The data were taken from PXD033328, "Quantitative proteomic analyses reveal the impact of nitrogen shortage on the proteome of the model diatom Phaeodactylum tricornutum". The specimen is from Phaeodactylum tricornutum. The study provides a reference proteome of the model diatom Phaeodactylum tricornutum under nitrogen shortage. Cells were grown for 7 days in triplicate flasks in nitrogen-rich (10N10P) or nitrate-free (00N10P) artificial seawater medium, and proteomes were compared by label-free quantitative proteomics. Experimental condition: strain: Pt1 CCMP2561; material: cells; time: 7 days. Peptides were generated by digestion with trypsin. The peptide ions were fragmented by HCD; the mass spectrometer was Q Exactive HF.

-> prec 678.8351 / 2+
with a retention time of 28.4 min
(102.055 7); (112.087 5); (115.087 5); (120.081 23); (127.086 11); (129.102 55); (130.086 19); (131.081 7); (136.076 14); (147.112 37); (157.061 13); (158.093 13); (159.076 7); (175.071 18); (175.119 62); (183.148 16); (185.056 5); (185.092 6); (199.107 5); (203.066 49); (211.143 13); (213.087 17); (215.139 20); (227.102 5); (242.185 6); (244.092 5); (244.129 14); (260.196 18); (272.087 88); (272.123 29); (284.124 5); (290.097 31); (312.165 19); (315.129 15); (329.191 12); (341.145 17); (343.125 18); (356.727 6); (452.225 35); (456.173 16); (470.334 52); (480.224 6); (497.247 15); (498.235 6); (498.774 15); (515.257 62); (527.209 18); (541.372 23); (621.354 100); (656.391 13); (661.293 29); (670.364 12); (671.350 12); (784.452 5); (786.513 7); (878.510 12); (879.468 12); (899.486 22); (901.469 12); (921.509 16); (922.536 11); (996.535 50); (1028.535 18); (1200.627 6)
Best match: SDSAPDQDAPILK [very high]
Mods: none
Precursor error: -0.9 ppm
Share of listed intensity explained: 46%
Bond coverage: 10 of 12
Neutral mass: 1355.656 Da
Identified fragments: y1-H2O = 129.102, y1-NH3 = 130.086, y1 = 147.112, a2 = 175.071, b2-H2O = 185.056, b2 = 203.066, y2-H2O = 242.185, y2 = 260.196, b3-H2O = 272.087, int(APD) = 284.124, b3 = 290.097, int(QDA) = 315.129, int(PDQ) = 341.145, b4-H2O = 343.125, int(PDQD) = 456.173, y4 = 470.334, y9 2+ = 498.774, int(PDQDA) = 527.209, y5 = 541.372, y6 = 656.391, y7 = 784.452, y8 = 899.486, y9 = 996.535